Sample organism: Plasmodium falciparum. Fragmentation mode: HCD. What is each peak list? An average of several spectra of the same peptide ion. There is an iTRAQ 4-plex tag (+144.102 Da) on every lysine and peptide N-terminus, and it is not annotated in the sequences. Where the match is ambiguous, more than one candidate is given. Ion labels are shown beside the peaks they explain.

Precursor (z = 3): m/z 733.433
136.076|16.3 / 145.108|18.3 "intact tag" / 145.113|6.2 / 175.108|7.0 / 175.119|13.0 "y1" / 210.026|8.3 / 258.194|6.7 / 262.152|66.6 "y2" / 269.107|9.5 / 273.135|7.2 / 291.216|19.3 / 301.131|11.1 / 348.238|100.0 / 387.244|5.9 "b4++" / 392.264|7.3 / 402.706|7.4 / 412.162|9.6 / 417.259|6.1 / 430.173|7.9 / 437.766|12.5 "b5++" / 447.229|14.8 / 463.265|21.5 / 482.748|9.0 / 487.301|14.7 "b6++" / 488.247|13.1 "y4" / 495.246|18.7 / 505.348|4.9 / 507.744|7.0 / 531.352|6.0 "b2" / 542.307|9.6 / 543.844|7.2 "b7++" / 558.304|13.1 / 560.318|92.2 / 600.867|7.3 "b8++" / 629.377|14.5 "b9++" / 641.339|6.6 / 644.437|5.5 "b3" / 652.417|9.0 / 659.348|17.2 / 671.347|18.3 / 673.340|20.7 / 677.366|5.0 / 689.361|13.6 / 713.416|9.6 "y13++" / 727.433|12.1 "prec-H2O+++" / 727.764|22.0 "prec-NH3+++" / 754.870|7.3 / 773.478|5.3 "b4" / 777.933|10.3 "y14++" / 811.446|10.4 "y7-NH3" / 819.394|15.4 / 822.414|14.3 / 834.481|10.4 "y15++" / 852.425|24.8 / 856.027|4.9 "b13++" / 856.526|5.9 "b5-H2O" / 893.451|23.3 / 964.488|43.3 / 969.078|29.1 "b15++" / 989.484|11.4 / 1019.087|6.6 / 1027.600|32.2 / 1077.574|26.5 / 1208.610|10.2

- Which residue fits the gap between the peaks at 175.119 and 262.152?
  The step is 87.033; serine (S) has residue mass 87.032 and matches it.

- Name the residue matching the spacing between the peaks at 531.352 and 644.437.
  The gap comes to 113.085. The residue that fits is leucine or isoleucine (L/I), residue mass 113.084.

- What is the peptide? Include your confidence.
  NKLETVLNGIAIRPESR
Confidence: secure

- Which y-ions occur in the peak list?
  y1, y2, y4, y13, y14 and y15.

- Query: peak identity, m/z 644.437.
  m/z 644.437 is due to b3, that is, the first 3 residues (NKL), charge 1+.

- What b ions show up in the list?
  b2, b3, b4, b5, b6, b7, b8, b9, b13 and b15.